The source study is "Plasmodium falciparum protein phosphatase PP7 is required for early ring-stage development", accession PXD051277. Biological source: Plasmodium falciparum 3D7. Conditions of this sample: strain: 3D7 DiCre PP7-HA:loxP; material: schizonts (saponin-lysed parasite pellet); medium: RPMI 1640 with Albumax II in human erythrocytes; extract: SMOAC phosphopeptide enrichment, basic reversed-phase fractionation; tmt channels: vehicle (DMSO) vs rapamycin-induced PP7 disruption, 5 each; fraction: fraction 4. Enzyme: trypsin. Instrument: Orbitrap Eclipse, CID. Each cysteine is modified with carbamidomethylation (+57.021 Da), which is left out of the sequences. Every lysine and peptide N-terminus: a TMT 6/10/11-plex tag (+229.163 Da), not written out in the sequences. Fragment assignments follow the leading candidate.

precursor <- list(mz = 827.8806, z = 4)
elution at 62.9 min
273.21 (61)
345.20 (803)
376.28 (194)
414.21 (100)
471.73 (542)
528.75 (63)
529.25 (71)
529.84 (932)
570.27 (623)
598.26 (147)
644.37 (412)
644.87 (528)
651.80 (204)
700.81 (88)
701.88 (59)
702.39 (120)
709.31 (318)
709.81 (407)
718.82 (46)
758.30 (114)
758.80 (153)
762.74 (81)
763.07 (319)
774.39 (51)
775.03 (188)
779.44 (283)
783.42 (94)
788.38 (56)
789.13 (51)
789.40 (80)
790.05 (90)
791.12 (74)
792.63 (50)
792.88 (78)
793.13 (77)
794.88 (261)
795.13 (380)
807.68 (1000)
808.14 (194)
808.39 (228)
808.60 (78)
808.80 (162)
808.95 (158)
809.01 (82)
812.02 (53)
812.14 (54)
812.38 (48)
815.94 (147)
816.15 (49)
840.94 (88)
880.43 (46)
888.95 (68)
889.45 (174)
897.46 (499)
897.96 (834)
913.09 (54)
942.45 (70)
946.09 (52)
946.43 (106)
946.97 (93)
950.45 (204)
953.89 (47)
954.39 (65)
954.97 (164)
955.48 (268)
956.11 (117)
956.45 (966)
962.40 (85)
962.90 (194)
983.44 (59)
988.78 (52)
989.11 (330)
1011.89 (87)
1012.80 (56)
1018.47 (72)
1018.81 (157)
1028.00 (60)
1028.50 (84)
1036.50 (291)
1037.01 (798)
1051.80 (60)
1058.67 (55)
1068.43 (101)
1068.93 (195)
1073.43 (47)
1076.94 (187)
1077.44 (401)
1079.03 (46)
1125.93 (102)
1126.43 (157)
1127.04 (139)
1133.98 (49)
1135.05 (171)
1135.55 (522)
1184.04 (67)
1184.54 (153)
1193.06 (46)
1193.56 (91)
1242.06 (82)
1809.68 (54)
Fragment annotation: 376.28 is y1, 1058.67 is y6, 529.84 is y6^2, 644.37 is y8^2, 701.88 is y9^2, 783.42 is y10^2, 897.46 is y12^2, 954.97 is y13^2, 1036.50 is y14^2, 1184.04 is y16^2, 988.78 is y21^3, 345.20 is b1, 414.21 is b5^2, 942.45 is b6, 471.73 is b6^2, 528.75 is b7^2, 758.30 is b10^2, 1125.93 is b16^2, 888.95 is y12-NH3^2, 1028.00 is y14-NH3^2, 1135.05 is y16-H3PO4^2, 570.27 is b8-H3PO4^2, 651.80 is b9-H3PO4^2, 709.31 is b10-H3PO4^2, 962.40 is b14-H3PO4^2, 1076.94 is b16-H3PO4^2, 598.26 is internal PNRDD, 529.25 is b7^2 13C, 644.87 is y8^2 13C, 709.81 is b10-H3PO4^2 13C, 758.80 is b10^2 13C, 897.96 is y12^2 13C, 955.48 is y13^2 13C, 962.90 is b14-H3PO4^2 13C, 1028.50 is y14-NH3^2 13C, 1077.44 is b16-H3PO4^2 13C, 1126.43 is b16^2 13C, 1184.54 is y16^2 13C
Leading candidate: DPNRDDNT(+79.97)YDNNYDNDLYIHRK, 99%
Chemical formula: C132[13C]8H209N38[15N]2O51P; Precursor error: -0.1 ppm; Source protein: Chorein N-terminal domain-containing protein (PF3D7_0522400, C0H4F8); Position in protein: 5224-5245; Order taken from the database: P2-D5, N15-D16, L17-R21